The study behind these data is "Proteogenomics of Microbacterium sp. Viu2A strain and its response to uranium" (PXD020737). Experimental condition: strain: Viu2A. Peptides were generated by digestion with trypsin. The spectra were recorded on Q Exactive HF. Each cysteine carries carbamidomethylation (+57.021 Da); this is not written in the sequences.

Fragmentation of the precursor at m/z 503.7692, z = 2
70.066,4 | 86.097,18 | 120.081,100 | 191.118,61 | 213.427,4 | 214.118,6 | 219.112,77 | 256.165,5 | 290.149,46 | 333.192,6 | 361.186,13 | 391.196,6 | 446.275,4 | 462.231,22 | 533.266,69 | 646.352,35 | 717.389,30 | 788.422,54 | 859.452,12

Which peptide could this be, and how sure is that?
FAAALAATRD, probability 99%

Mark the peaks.
391.20  y3
462.23  y4
533.27  y5
646.35  y6
788.42  y8
859.45  y9
219.11  b2
290.15  b3
361.19  b4
717.39  b8
191.12  a2
333.19  a4
214.12  int. AAA
256.17  int. AAL
86.10  L/I immonium
120.08  F immonium

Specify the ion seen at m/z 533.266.
The ion observed at m/z 533.266 is y5. It represents the last 5 residues (AATRD), charge 1+.